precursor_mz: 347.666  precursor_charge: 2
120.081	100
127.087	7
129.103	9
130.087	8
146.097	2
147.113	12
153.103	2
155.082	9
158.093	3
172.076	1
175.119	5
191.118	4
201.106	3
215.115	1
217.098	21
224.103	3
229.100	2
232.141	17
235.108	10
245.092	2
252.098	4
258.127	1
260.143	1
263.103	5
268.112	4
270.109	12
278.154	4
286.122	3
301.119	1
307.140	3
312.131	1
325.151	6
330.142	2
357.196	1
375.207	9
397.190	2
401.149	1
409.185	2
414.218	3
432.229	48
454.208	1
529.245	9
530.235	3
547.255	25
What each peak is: 120.081 (immonium F), 127.087 (GP-CO internal), 129.103 (y1-H2O), 130.087 (y1-NH3), 147.113 (y1), 155.082 (GP internal), 201.106 (PM-CO internal), 229.100 (PM internal), 235.108 (a2), 245.092 (b2-H2O), 260.143 (y2-H2O), 263.103 (b2), 270.109 (DGP internal), 278.154 (y2), 286.122 (GPM internal), 357.196 (y3-H2O), 375.207 (y3), 401.149 (DGPM internal), 414.218 (y4-H2O), 432.229 (y4), 529.245 (y5-H2O), 547.255 (y5)
Putative peptide: FDGPMK 99%
Theoretical neutral mass: 693.3156 Da | Backbone bonds with an ion: 5 of 5 | Observed mass: 693.317 Da | Stretches of unproven order: none

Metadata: Origin (species): Homo sapiens. Protease for the digest: trypsin. Acquired with HCD fragmentation.